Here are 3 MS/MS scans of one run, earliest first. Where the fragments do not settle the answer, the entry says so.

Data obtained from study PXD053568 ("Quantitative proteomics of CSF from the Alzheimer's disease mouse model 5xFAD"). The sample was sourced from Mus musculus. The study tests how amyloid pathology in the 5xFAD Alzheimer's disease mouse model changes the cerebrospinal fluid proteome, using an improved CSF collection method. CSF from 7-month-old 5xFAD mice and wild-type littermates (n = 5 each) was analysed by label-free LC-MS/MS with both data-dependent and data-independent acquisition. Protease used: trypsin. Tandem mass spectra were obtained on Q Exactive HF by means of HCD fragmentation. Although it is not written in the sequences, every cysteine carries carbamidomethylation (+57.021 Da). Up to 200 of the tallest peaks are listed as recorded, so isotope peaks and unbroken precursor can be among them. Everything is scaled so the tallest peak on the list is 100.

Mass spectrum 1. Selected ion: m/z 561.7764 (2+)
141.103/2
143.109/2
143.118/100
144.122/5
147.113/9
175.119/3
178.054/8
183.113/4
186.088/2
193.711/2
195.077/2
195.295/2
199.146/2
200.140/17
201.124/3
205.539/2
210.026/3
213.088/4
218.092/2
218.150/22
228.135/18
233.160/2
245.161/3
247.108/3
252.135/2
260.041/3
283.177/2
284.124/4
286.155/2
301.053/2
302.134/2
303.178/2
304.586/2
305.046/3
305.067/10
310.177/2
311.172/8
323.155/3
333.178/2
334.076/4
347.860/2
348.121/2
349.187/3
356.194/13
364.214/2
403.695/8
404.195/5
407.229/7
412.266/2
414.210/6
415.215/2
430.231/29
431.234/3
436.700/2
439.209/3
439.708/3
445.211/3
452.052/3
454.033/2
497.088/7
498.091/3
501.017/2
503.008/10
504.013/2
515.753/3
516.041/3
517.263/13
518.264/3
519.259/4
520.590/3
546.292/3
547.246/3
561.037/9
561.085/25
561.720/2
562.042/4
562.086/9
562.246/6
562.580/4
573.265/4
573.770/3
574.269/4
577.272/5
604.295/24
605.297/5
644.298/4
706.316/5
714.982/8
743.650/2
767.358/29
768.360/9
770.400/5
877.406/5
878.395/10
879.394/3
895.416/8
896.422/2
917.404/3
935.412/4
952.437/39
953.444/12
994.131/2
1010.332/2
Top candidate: QVQYWDQR
Match confidence: low, 45%
Also possible: something unlisted - low, 55%
Labelled peaks:
m/z 175.119: y1
m/z 303.178: y2
m/z 767.358: y5
m/z 895.416: y6
m/z 228.135: b2
m/z 356.194: b3
m/z 519.259: b4
m/z 286.155: y2-17
m/z 877.406: y6-18
m/z 439.209: y6-18^2
m/z 200.140: a2
m/z 439.708: y6-18^2+i
m/z 768.360: y5+i
m/z 896.422: y6+i

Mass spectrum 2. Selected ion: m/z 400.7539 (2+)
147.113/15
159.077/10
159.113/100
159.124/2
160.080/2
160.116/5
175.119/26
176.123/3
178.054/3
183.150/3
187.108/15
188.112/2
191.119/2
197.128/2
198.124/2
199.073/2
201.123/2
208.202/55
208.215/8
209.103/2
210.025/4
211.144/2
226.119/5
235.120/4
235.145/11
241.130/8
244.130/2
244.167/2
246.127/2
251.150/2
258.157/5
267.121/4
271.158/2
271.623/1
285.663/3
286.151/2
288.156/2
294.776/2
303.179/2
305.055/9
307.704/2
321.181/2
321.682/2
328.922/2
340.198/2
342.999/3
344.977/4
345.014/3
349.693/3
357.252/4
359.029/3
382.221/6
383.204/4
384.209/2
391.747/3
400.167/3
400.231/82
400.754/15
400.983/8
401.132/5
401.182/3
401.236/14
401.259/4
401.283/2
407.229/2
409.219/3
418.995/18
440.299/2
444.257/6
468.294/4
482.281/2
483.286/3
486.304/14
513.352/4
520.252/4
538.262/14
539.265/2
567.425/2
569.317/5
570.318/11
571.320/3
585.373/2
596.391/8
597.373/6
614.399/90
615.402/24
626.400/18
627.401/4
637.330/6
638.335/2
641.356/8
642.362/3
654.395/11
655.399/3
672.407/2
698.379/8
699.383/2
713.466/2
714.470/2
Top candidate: unidentified

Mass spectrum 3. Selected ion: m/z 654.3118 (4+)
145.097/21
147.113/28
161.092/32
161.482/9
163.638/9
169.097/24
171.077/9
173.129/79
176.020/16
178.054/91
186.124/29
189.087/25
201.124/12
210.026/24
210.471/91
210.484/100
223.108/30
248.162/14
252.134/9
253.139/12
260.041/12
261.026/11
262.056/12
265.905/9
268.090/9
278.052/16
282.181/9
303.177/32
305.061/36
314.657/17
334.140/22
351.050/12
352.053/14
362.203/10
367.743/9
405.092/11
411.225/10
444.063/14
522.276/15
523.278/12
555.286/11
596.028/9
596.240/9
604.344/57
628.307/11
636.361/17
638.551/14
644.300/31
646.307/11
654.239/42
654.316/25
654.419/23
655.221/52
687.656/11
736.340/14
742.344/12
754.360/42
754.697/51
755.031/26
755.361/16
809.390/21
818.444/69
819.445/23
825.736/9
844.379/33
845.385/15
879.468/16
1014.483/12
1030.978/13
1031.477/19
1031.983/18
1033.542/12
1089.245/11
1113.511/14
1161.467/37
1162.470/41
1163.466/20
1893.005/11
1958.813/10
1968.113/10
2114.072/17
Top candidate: not identified